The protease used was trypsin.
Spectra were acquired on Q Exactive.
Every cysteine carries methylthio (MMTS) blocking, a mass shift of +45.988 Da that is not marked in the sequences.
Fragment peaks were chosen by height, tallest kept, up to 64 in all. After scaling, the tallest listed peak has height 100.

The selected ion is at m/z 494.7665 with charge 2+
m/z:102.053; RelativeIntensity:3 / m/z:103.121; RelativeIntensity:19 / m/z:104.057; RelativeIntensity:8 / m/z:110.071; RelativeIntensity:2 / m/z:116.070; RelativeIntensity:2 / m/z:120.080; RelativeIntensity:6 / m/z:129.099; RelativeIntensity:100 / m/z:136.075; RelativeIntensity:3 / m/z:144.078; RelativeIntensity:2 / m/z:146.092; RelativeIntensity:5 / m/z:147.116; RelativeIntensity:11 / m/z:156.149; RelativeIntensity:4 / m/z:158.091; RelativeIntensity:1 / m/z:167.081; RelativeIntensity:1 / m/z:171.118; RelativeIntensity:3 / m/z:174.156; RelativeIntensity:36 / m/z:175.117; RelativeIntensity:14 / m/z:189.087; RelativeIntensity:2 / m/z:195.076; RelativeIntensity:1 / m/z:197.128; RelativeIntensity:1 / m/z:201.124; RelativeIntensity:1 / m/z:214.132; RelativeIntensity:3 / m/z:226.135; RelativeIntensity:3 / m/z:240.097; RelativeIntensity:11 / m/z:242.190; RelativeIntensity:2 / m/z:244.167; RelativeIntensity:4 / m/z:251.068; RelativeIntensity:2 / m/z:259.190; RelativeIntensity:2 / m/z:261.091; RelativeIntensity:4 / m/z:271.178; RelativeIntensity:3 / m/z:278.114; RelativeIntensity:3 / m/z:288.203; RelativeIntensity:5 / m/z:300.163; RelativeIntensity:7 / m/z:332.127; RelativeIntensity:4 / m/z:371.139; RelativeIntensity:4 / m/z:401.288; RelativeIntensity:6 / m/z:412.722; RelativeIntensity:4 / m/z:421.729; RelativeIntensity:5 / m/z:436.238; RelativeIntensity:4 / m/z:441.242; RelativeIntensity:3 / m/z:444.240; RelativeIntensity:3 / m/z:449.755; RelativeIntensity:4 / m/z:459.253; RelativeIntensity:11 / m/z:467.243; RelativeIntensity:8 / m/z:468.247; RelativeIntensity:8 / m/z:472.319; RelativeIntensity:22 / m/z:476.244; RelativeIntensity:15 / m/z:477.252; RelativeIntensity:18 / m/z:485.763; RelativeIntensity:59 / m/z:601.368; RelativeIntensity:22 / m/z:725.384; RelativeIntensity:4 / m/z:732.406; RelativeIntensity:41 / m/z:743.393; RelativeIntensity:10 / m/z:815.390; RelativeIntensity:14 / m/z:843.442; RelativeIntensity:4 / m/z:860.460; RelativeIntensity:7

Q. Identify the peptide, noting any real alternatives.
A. {"QQMEALIR": "near certain, 99%"}

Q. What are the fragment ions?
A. 175.117 (y1), 288.203 (y2), 401.288 (y3), 472.319 (y4), 601.368 (y5), 732.406 (y6), 860.460 (y7), 158.091 (y1-17), 271.178 (y2-17), 843.442 (y7-17), 421.729 (y7-18^2), 240.097 (b2-17), 371.139 (b3-17), 485.763 (p-18^2), 332.127 (int MEA)

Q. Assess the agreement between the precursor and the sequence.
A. That is an error of +1.3 ppm, since the calculated m/z is 494.7659.

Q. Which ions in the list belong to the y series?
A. y1, y2, y3, y4, y5, y6 and y7.

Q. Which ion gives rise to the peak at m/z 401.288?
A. m/z 401.288 is due to y3, that is, the last 3 residues (LIR), charge 1+.

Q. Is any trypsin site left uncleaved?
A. The peptide contains none.